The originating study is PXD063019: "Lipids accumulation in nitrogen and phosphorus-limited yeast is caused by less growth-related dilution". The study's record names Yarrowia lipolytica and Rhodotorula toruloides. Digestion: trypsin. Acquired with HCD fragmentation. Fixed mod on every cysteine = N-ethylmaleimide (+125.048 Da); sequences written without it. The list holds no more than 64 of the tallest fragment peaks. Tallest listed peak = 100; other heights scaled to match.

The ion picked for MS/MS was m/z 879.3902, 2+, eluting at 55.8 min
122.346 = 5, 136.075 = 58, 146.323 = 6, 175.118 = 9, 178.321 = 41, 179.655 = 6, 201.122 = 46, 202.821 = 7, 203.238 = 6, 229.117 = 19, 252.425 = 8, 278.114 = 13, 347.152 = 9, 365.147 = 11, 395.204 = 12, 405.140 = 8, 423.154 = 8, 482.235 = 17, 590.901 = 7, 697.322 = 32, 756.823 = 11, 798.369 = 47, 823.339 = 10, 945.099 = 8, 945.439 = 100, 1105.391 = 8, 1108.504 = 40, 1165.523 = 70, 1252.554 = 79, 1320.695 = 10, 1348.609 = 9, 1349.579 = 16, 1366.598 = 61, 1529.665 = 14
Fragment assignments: 136.075 [imm. Y], 175.118 [y1], 201.122 [a2], 229.117 [b2], 278.114 [int(YN)], 365.147 [int(YNS)], 395.204 [y3], 482.235 [y4], 697.322 [y6], 756.823 [y13-NH3²⁺], 798.369 [y7], 945.439 [y8], 1108.504 [y9], 1165.523 [y10], 1252.554 [y11], 1349.579 [y12-NH3], 1366.598 [y12], 1529.665 [y13]
Best candidate: DIYNSGYFTSQSGYR (near certain, 99%)
Mass error: -2.0 ppm
Matched intensity: 81%
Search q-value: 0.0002
Order not fixed by the main ion series: D1-I2, S10-Q11, G13-Y14